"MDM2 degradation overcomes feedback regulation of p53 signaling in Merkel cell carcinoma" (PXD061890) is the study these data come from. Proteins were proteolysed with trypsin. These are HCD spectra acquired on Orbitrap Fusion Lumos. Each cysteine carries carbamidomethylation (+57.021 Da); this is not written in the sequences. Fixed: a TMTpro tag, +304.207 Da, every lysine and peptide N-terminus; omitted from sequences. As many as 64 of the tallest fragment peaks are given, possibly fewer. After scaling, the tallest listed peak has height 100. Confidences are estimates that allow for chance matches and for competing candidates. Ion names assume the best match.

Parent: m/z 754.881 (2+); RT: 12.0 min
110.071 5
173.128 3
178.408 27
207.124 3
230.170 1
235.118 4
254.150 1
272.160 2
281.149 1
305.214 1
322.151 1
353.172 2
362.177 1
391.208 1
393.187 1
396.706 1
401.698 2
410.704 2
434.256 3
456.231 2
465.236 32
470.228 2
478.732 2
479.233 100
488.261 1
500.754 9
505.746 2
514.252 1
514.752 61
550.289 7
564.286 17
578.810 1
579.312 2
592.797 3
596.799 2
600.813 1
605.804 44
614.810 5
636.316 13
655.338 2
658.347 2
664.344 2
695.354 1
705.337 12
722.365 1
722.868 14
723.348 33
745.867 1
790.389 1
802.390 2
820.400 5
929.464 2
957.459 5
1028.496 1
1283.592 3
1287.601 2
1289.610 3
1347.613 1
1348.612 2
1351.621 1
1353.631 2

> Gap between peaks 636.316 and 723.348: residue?
The residue matching the gap of 87.032 is serine (S), residue mass 87.032.

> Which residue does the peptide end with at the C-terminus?
That is tyrosine (Y).

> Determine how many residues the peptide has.
Residue count: 11.

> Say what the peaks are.
y2+ (281.149), b1+ (434.256), b3+ (636.316), b4+ (723.348), b5+ (820.400), b6+ (957.459), b6++ (479.233), b7+ (1028.496), b7++ (514.752), b8++ (564.286), b9++ (614.810), b10++ (664.344), b4-H2O+ (705.337), b5-H2O+ (802.390), b6-H2O++ (470.228), b7-H2O++ (505.746), b9-H2O++ (605.804), b10-H2O++ (655.338), a4+ (695.354), a6+ (929.464), internal-PH-CO (207.124), internal-PH (235.118), internal-AVT-H2O (254.150), internal-AVT (272.160), internal-SPH (322.151), internal-SPHA (393.187), imm H (110.071), cleaved tag (305.214)

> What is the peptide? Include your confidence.
ESDSPHAVTVY (confidence 0.99)

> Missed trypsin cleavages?
No.

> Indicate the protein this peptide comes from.
Endoplasmic reticulum lectin 1 (ERLEC1, Q96DZ1), residues 438 to 448.

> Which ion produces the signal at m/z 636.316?
m/z 636.316 is labelled b3+, which refers to the first 3 residues (ESD), charge 1+.

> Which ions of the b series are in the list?
b1, b3, b4, b5, b6, b7, b8, b9 and b10.